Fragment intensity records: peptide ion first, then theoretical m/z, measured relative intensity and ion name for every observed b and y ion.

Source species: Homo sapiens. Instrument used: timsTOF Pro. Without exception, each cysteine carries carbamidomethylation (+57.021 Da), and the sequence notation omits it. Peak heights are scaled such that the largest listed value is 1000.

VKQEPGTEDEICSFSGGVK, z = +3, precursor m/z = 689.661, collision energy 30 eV
228.171; 350 b2+
303.203; 117 y3+
341.182; 405 y7++
356.229; 266 b3+
360.224; 285 y4+
421.197; 485 y8++
435.222; 339 b8++
447.256; 653 y5+
477.739; 361 y9++
485.272; 266 b4+
492.735; 537 b9++
542.261; 325 y10++
557.257; 679 b10++
582.325; 266 b5+
594.325; 201 y6+
613.799; 445 b11++
639.346; 73 b6+
681.357; 1000 y7+
693.814; 372 b12++
737.330; 201 b13++
740.394; 215 b7+
743.330; 318 y14++
791.856; 380 y15++
810.864; 361 b14++
841.387; 894 y8+
856.378; 237 y16++
869.436; 318 b8+
911.402; 226 b17++
920.407; 405 y17++
954.471; 365 y9+
984.454; 310 y18++
984.463; 318 b9+
1083.514; 328 y10+
1113.506; 511 b10+
1198.541; 33 y11+
1226.590; 124 b11+

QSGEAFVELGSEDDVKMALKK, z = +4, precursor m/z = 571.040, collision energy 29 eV
388.292; 585 y3+
473.199; 450 b5+
524.297; 423 y9++
590.369; 541 y5+
620.267; 901 b6+
660.845; 883 y12++
717.387; 721 y13++
718.464; 703 y6+
781.908; 829 y14++
817.533; 423 y7+
846.392; 847 b16++
848.378; 1000 b8+
932.560; 856 y8+
1047.587; 261 y9+

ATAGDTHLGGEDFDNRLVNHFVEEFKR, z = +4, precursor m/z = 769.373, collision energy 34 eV
404.222; 1000 y6++
450.282; 612 y3+
546.285; 905 y8++
579.325; 733 y4+
603.307; 216 y9++
654.284; 586 b7+
708.367; 526 y5+
709.383; 216 y11++
807.436; 655 y6+
829.364; 466 b16++
844.455; 922 y13++
935.440; 646 b18++
954.504; 517 y7+
1010.454; 336 b11+
1125.481; 259 b12+
1154.559; 328 y19++
1211.101; 759 y20++
1313.102; 543 b24++
1387.576; 586 b14+

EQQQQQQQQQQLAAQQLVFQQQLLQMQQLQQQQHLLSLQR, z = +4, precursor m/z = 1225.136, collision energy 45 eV
386.167; 642 b3+
416.262; 853 y3+
503.294; 926 y4+
514.226; 621 b4+
561.823; 895 y9++
642.284; 842 b5+
770.343; 211 b6+
866.521; 737 y7+
898.401; 853 b7+
1004.031; 1000 y16++
1026.460; 558 b8+
1060.573; 842 y17++
1117.115; 642 y18++
1122.638; 326 y9+
1181.145; 589 y19++
1245.174; 726 y20++
1309.203; 505 y21++
1382.737; 789 y22++
1432.272; 305 y23++

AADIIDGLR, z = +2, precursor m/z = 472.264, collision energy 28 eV
258.108; 308 b3+
345.224; 456 y3+
371.193; 163 b4+
460.251; 209 y4+
573.336; 1000 y5+
686.420; 167 y6+
801.446; 291 y7+
872.484; 135 y8+

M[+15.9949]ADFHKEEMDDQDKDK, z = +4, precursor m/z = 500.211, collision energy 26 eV
262.140; 844 y2+
374.677; 1000 y6++
390.235; 351 y3+
497.711; 656 y8++
505.262; 552 y4+
562.232; 695 y9++
626.754; 669 y10++
633.320; 279 y5+
690.801; 474 y11++
759.330; 506 y12++
863.374; 526 y7+

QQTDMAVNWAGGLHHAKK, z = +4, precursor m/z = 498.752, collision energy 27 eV
257.124; 378 b2+
346.245; 811 y3+
459.767; 1000 y9++
473.199; 417 b4+
483.304; 150 y4+
604.240; 677 b5+
609.828; 677 y11++
620.363; 362 y5+
675.277; 599 b6+
694.881; 851 y13++
774.345; 252 b7+
790.468; 536 y7+
847.490; 504 y8+
918.527; 394 y9+

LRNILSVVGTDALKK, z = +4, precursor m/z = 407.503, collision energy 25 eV
270.192; 661 b2+
384.235; 1000 b3+
459.329; 1000 y4+
497.319; 981 b4+
610.404; 697 b5+
675.404; 542 y6+
697.436; 661 b6+
732.425; 587 y7+
796.504; 486 b7+
831.493; 495 y8+

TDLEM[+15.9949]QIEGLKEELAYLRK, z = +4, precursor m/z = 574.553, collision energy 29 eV
290.184; 669 y4++
416.298; 559 y3+
446.766; 542 y7++
459.209; 424 b4+
511.287; 1000 y8++
579.361; 85 y4+
606.244; 542 b5+
631.877; 551 y10++
637.818; 525 b11++
650.398; 644 y5+
660.388; 788 y11++
724.909; 780 y12++
734.303; 390 b6+
763.482; 178 y6+
892.525; 568 y7+
918.998; 737 y15++
1021.568; 390 y8+
1149.663; 85 y9+

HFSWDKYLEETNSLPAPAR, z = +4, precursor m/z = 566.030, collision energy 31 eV
256.153; 75 y5++
285.135; 57 b2+
343.209; 140 y3+
372.167; 91 b3+
414.246; 140 y4+
482.719; 62 b7++
511.299; 1000 y5+
539.261; 54 b8++
558.246; 64 b4+
603.783; 82 b9++
624.383; 29 y6+
649.341; 43 y12++
668.304; 52 b10++
673.273; 60 b5+
711.415; 55 y7+
718.828; 29 b11++
775.849; 55 b12++
801.368; 53 b6+
825.458; 40 y8+
924.434; 31 b15++
964.431; 57 b7+
1077.515; 29 b8+
1206.558; 40 b9+
1335.600; 38 b10+

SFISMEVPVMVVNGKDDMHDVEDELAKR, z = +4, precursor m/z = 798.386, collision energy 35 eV
235.108; 966 b2+
348.192; 483 b3+
374.251; 438 y3+
435.224; 809 b4+
487.335; 719 y4+
616.378; 787 y5+
695.307; 584 b6+
731.405; 584 y6+
850.899; 978 y14++
860.447; 730 y7+
879.410; 629 y15++
924.947; 1000 b17++
936.431; 832 y16++
985.965; 618 y17++
1074.543; 550 y9+
1101.020; 876 y19++
1199.080; 933 y21++
1288.079; 663 b23++